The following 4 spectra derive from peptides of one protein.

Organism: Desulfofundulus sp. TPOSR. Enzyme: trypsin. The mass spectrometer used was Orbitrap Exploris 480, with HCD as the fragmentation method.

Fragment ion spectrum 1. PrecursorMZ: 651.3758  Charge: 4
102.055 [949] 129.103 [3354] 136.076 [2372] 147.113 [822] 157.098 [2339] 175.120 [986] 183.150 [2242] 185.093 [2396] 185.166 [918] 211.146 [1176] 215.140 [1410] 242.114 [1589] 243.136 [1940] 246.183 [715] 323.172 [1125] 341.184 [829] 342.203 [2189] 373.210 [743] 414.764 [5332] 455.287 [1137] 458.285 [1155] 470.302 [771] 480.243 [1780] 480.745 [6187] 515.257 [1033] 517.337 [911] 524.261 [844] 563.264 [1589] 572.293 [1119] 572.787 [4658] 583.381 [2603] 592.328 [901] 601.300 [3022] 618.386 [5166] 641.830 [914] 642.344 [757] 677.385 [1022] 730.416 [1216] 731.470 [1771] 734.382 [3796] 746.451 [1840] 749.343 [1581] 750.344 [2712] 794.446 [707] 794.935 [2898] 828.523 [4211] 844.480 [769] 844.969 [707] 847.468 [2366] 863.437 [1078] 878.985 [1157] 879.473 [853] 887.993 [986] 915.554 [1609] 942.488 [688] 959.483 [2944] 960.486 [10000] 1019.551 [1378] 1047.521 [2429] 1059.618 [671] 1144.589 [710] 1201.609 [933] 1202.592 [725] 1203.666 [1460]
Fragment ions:
m/z 147.113: y1 +K
m/z 246.183: y2 +V
m/z 517.337: y5 +TAV
m/z 618.386: y6 +T
m/z 731.470: y7 +I
m/z 828.523: y8 +P
m/z 414.764: y8²⁺
m/z 915.554: y9 +S
m/z 458.285: y9²⁺
m/z 470.302: b4
m/z 583.381: b5 +I
m/z 746.451: b6 +Y
m/z 1019.551: b9 +SGE
m/z 1203.666: b11 +LA
m/z 730.416: b13²⁺ +KQ
m/z 794.935: b14²⁺ +E
m/z 844.480: b15²⁺ +V
m/z 887.993: b16²⁺ +S
m/z 592.328: b16³⁺
m/z 129.103: y1-H2O
m/z 878.985: b16-H2O²⁺
m/z 879.473: b16-NH3²⁺
m/z 342.203: IEV internal
m/z 373.210: TTAV internal
m/z 455.287: IEVI internal
m/z 102.055: imm E
m/z 136.076: imm Y
Putative IDs:
1. KIEVIYSGELAKQEVSPITTAVVK (prob. 99%)
Likely interfering peptide: VGPSPLWMQER/2 at m/z 650.33, with b2 157.098, y1 175.120, b4 341.184, y4 563.264, y5 749.343, y7 959.483

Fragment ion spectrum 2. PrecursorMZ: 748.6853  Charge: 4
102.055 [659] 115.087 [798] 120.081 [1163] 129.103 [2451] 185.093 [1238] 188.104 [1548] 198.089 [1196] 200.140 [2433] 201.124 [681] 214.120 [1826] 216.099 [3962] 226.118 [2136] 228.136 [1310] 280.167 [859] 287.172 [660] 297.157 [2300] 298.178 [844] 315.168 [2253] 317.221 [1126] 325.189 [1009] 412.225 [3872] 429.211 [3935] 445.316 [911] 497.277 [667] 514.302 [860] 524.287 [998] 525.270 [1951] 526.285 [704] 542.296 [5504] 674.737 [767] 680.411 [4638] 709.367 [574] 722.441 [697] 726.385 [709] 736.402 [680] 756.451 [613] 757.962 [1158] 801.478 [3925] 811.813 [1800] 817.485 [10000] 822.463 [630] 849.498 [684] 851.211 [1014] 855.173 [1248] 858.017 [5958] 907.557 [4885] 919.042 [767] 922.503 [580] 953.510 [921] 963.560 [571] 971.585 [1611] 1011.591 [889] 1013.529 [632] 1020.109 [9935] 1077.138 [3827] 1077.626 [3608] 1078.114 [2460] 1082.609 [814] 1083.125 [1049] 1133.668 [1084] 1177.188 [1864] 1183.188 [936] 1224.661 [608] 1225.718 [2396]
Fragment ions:
m/z 317.221: y3 +LGK
m/z 445.316: y4 +K
m/z 722.441: y13²⁺
m/z 757.962: y14²⁺ +A
m/z 801.478: y15²⁺ +S
m/z 858.017: y16²⁺ +L
m/z 907.557: y17²⁺ +V
m/z 971.585: y18²⁺ +Q
m/z 1020.109: y19²⁺ +P
m/z 680.411: y19³⁺
m/z 1077.138: y20²⁺ +N
m/z 1133.668: y21²⁺ +I
m/z 1177.188: y22²⁺ +S
m/z 1225.718: y23²⁺ +P
m/z 817.485: y23³⁺
m/z 855.173: y24³⁺ +I
m/z 216.099: b2 +NT
m/z 315.168: b3 +V
m/z 429.211: b4 +N
m/z 542.296: b5 +I
m/z 726.385: b7 +PS
m/z 953.510: b9 +IN
m/z 129.103: y1-H2O
m/z 849.498: y16-NH3²⁺
m/z 1011.591: y19-NH3²⁺
m/z 198.089: b2-H2O
m/z 297.157: b3-H2O
m/z 524.287: b5-H2O
m/z 525.270: b5-NH3
m/z 188.104: a2
m/z 287.172: a3
m/z 514.302: a5
m/z 185.093: PS internal
m/z 200.140: NI-CO internal
m/z 201.124: TV internal
m/z 214.120: VN internal
m/z 226.118: PQ internal
m/z 228.136: NI internal
m/z 280.167: IPS-H2O internal
m/z 298.178: IPS internal
m/z 325.189: NIP internal
m/z 102.055: imm E
Putative IDs:
1. NTVNIPSINPQVLSAVRPYLGLAEKLGK (prob. 99%)

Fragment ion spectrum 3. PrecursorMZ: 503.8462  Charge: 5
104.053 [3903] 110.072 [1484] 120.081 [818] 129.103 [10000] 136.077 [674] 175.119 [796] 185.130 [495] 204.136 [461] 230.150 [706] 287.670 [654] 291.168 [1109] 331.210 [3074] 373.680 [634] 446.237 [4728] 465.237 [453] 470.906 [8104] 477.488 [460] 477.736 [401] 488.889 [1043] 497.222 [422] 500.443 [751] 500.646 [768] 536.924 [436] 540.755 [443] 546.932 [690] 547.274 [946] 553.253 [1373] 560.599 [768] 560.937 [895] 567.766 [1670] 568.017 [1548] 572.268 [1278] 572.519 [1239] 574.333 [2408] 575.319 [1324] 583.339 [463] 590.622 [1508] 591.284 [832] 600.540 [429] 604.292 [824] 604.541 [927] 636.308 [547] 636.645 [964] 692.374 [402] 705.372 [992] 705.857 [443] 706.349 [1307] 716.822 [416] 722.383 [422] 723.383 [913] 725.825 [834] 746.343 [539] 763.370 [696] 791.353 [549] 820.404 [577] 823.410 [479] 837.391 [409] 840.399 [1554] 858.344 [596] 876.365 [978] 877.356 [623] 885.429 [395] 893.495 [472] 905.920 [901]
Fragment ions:
m/z 175.119: y1 +R
m/z 331.210: y3 +GV
m/z 446.237: y4 +D
m/z 574.333: y5 +K
m/z 287.670: y5²⁺
m/z 705.372: y6 +M
m/z 705.857: y12²⁺
m/z 470.906: y12³⁺
m/z 763.370: y13²⁺ +D
m/z 885.429: y15²⁺ +MI
m/z 590.622: y15³⁺
m/z 636.308: y16³⁺ +H
m/z 230.150: b2 +TK
m/z 746.343: b6
m/z 373.680: b6²⁺
m/z 553.253: b9²⁺ +MID
m/z 536.924: b13³⁺
m/z 840.399: b14²⁺ +A
m/z 560.599: b14³⁺
m/z 905.920: b15²⁺ +M
m/z 591.284: b5-H2O
m/z 500.443: precursor-NH3⁵⁺
m/z 497.222: HMID internal
m/z 104.053: imm M
m/z 110.072: imm H
m/z 120.081: imm F
m/z 136.077: imm Y
m/z 500.646: precursor-NH3⁵⁺+i
m/z 560.937: b14³⁺+i
m/z 636.645: y16³⁺+i
Putative IDs:
1. TKESYHMIDERAFAMMKDGVR (prob. 99%)

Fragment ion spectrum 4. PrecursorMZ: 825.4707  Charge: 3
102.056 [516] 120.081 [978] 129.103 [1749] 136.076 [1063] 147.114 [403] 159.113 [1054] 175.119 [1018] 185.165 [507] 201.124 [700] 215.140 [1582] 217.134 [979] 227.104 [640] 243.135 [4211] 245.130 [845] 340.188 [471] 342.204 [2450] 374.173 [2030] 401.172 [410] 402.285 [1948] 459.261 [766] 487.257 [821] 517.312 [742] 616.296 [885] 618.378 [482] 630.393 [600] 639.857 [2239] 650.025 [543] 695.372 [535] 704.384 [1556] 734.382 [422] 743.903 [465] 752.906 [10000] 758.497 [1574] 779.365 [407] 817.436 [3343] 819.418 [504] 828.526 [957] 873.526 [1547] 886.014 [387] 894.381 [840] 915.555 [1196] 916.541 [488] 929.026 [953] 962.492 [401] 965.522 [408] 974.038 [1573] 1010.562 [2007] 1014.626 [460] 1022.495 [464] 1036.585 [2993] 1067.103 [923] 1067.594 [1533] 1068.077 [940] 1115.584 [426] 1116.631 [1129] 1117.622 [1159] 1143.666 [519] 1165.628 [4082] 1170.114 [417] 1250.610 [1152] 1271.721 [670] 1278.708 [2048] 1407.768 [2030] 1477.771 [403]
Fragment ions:
m/z 147.114: y1 +K
m/z 618.378: y6
m/z 828.526: y8 +PI
m/z 915.555: y9 +S
m/z 1014.626: y10 +V
m/z 1143.666: y11 +E
m/z 1271.721: y12 +Q
m/z 929.026: y18²⁺
m/z 1010.562: y19²⁺ +Y
m/z 1067.103: y20²⁺ +I
m/z 1116.631: y21²⁺ +V
m/z 243.135: b2 +IE
m/z 342.204: b3 +V
m/z 129.103: y1-H2O
m/z 215.140: a2
m/z 102.056: imm E
m/z 136.076: imm Y
Putative IDs:
1. IEVIYSGELAKQEVSPITTAVVK (prob. 99%)

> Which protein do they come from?
D-3-phosphoglycerate dehydrogenase (SAMN02745219_03140, A0A1M6LFM6, Desulfofundulus thermosubterraneus).

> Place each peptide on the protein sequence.
TKESYHMIDERAFAMMKDGVR (206-226), NTVNIPSINPQVLSAVRPYLGLAEKLGK (310-337), KIEVIYSGELAKQEVSPITTAVVK (349-372), IEVIYSGELAKQEVSPITTAVVK (350-372).

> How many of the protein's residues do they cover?
That is 73 of 527 residues, so 14%.